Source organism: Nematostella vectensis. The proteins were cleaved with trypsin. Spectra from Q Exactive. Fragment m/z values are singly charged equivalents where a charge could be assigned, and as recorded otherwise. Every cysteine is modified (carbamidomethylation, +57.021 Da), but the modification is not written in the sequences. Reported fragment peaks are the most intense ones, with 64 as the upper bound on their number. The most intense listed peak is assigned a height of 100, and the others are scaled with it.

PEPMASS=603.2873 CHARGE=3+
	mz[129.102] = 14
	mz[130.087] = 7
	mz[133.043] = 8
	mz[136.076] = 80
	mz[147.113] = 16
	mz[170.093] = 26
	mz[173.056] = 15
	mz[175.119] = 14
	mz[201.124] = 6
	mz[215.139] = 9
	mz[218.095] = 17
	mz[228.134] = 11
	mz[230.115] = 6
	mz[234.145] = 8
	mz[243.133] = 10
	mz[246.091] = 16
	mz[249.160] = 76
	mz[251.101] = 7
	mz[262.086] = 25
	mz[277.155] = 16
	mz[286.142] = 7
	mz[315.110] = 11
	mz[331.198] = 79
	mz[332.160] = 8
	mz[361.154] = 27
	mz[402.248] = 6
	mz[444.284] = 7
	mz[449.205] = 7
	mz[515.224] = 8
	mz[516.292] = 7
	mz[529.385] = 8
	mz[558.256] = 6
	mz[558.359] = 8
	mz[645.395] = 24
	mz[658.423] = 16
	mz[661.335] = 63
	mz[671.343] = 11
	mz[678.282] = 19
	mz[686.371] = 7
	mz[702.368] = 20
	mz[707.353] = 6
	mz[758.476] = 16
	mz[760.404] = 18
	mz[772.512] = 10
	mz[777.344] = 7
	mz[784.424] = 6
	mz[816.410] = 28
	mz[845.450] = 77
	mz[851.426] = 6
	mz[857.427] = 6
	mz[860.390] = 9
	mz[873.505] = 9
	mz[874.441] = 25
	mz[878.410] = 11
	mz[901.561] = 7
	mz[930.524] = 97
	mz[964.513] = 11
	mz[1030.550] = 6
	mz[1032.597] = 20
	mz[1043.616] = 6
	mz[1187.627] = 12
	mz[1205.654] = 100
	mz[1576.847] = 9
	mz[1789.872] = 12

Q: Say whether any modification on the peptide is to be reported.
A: None.

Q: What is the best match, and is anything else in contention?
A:
#1 NMSLGGTCLNVGCIPSK | near certain

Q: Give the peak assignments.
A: [(147.113, "y(1)"), (234.145, "y(2)"), (331.198, "y(3)"), (444.284, "y(4)"), (661.335, "y(6)"), (760.404, "y(7)"), (874.441, "y(8)"), (246.091, "b(2)"), (129.102, "y(1)-H2O"), (130.087, "y(1)-NH3"), (857.427, "y(8)-NH3"), (315.110, "b(3)-H2O"), (218.095, "a(2)"), (228.134, "int(LGG)"), (133.043, "Imm-C(cam)")]

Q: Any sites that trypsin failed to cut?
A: Count: 0.

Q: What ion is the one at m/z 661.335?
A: The ion at m/z 661.335 is y(6), corresponding to the last 6 residues (GCIPSK), charge 1+.

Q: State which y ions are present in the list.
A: y1, y2, y3, y4, y6, y7 and y8.

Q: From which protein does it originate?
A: Dihydrolipoyl dehydrogenase (NEMVEDRAFT_v1g177276, A7RFT6), residues 75 to 91.